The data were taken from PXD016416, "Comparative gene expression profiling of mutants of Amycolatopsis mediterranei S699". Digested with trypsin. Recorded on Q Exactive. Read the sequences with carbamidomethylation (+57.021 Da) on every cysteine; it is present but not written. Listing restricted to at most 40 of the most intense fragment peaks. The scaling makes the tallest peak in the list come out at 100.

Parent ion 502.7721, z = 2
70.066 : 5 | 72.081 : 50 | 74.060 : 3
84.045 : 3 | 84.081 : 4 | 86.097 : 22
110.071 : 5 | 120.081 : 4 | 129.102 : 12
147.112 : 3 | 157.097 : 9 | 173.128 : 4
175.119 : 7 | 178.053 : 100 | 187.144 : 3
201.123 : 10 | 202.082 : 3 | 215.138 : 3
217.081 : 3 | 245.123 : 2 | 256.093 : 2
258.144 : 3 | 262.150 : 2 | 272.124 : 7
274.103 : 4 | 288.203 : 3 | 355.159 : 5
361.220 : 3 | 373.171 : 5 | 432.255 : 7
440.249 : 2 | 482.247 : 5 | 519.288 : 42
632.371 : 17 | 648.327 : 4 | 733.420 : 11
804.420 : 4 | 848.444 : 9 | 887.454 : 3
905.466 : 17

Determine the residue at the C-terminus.
Residue: arginine (R).

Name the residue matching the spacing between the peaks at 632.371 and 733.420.
Spacing 101.049 -> threonine (T), residue mass 101.048.

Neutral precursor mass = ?
The value is 1003.530 Da, the product of (m/z − 1.00728) and 2.

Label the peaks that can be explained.
175.119 y_1 | 262.150 y_2 | 361.220 y_3 | 432.255 y_4 | 519.288 y_5 | 632.371 y_6 | 733.420 y_7 | 848.444 y_8 | 905.466 y_9 | 157.097 b_2 | 272.124 b_3 | 373.171 b_4 | 245.123 y_2-NH3 | 887.454 y_9-H2O | 355.159 b_4-H2O | 129.102 a_2 | 173.128 internal-IS-CO | 187.144 internal-TI-CO | 201.123 internal-IS | 215.138 internal-TI | 217.081 internal-DT | 256.093 internal-GDT-H2O | 258.144 internal-SAV | 274.103 internal-GDT | 72.081 imm V | 74.060 imm T | 86.097 imm L/I

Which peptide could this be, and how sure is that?
  VGDTISAVSR, 0.99

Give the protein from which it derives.
Gamma-glutamyltransferase (RAM_00535, A0A9R0NQ80), residues 287 to 296.

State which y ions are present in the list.
y1, y2, y3, y4, y5, y6, y7, y8 and y9.

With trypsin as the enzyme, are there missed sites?
None were missed.